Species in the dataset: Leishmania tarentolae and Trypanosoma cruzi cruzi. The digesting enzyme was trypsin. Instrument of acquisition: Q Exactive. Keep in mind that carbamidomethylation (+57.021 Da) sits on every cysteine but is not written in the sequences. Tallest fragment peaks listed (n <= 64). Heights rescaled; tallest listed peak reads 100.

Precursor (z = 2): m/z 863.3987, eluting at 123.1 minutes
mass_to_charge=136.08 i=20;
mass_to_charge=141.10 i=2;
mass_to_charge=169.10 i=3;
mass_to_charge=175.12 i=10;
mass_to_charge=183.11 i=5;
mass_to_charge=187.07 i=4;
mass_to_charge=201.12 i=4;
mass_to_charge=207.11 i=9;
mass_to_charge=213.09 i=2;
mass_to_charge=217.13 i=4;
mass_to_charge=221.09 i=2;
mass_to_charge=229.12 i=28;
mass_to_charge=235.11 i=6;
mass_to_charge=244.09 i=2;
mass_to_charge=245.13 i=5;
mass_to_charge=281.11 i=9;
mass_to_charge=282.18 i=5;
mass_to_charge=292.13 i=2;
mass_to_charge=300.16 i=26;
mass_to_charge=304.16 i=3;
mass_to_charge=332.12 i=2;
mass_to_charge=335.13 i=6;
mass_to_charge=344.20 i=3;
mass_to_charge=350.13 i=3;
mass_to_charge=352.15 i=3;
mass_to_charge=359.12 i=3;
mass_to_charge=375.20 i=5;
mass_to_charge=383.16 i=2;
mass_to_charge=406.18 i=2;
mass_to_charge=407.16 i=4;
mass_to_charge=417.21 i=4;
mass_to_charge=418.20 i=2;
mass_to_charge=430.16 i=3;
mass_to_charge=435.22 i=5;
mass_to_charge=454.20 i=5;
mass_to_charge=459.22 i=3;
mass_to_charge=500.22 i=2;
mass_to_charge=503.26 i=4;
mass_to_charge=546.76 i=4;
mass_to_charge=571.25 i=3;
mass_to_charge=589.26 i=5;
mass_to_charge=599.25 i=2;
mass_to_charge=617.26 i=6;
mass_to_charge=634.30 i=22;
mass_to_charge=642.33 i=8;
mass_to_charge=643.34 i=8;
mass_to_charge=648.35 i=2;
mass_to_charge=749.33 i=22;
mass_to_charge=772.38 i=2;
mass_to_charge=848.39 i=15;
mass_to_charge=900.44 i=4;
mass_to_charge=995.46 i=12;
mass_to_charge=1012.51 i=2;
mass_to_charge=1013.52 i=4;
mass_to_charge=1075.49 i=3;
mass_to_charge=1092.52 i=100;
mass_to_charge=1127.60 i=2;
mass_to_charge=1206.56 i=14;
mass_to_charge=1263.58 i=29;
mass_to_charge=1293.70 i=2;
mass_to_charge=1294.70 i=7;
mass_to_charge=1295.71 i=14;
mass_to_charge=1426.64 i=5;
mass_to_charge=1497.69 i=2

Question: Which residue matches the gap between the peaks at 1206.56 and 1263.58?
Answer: The spacing comes out at 57.02. That corresponds to glycine (G), residue mass 57.02.

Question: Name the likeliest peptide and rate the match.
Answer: LDAYGNPFVDMQAER
Reliability: 99%

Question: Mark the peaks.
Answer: y(1) 175.12, y(2) 304.16, y(3) 375.20, y(4) 503.26, y(5) 634.30, y(6) 749.33, y(7) 848.39, y(8) 995.46, y(9)++ 546.76, y(10) 1206.56, y(11) 1263.58, y(12) 1426.64, y(13) 1497.69, b(2) 229.12, b(3) 300.16, b(6)-NH3 617.26, a(2) 201.12, int AY-CO 207.11, int PF-CO 217.13, int YG 221.09, int AY 235.11, int PF 245.13, int AYG 292.13, int YGN 335.13, int PFV 344.20, int DAY 350.13, int DAYG 407.16, int PFVD 459.22, immonium Y 136.08
Likely interfering peptide: DADGAPALLQEPPSWR (2+, m/z 861.93): b(2) 187.07, b(4) 359.12, b(5) 430.16, y(5) 642.33, y(11) 1293.70